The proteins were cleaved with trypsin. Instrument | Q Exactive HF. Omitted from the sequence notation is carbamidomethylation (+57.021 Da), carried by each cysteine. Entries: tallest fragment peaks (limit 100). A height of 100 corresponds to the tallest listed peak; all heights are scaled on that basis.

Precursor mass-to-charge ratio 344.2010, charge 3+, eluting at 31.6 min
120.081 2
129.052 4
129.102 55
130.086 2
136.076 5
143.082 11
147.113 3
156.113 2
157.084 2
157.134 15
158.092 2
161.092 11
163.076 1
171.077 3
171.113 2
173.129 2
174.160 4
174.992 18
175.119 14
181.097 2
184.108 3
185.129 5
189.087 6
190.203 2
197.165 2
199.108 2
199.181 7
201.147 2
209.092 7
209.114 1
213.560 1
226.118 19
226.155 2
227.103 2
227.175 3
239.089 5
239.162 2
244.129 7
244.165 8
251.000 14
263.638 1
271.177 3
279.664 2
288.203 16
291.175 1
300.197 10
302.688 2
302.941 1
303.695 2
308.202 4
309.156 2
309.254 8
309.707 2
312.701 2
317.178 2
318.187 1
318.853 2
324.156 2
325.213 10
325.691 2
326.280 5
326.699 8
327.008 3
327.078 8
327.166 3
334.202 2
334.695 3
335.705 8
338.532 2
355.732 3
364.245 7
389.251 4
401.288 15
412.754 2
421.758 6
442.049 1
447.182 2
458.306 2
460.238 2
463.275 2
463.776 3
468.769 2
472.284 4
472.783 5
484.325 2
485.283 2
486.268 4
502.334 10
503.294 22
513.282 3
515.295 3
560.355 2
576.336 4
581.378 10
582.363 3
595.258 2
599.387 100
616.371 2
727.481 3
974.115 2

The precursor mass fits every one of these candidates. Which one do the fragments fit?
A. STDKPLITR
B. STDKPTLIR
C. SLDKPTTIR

Best fit: B
b and y ions matched in the spectrum: 10 for A, 12 for B and 4 for C.

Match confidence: confident, 99%
Peak identities:
y1 +R: 175.119
y2 +I: 288.203
y3 +L: 401.288
y3++: 201.147
y4 +T: 502.334
y5 +P: 599.387
y5++: 300.197
y6 +K: 727.481
y6++: 364.245
y7++ +D: 421.758
y8++ +T: 472.284
b2 +ST: 189.087
y1-NH3: 158.092
y2-NH3: 271.177
y4-H2O: 484.325
y5-H2O: 581.378
y5-NH3: 582.363
y6-NH3++: 355.732
y7-H2O++: 412.754
y8-H2O++: 463.275
b2-H2O: 171.077
a2: 161.092